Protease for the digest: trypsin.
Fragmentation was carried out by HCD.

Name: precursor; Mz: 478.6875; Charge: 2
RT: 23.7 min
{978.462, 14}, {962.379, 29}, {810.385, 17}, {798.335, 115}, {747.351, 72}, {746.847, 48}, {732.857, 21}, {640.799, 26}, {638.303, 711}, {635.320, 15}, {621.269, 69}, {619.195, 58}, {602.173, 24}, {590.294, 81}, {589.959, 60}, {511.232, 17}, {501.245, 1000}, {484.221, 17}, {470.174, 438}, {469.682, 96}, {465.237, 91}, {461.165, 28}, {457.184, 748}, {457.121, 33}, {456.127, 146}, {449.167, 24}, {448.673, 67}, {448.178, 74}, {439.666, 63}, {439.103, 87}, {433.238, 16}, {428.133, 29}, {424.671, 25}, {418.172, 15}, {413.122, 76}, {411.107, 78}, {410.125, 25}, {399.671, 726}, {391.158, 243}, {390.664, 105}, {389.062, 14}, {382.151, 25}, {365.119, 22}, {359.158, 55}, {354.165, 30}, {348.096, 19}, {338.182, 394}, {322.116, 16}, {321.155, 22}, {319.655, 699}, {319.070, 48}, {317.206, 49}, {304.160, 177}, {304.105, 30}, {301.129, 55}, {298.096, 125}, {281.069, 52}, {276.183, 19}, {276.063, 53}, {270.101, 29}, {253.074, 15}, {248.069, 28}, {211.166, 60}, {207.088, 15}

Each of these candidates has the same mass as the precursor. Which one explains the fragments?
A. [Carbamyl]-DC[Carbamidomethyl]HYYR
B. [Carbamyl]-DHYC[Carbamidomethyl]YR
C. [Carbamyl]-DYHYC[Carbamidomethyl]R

A: [Carbamyl]-DC[Carbamidomethyl]HYYR.

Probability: 90%
Annotated peaks: {"int. C[Carbamidomethyl]H-CO": 270.101, "int. C[Carbamidomethyl]H": 298.096, "int. HY": 301.129, "b2": 319.070, "y4^2": 319.655, "y2-NH3": 321.155, "y2": 338.182, "y5-NH3^2": 391.158, "y5^2": 399.671, "a3": 428.133, "b3": 456.127, "prec-H2O^2": 469.682, "prec-NH3^2": 470.174, "y3-NH3": 484.221, "y3": 501.245, "b4": 619.195, "y4": 638.303, "y5": 798.335}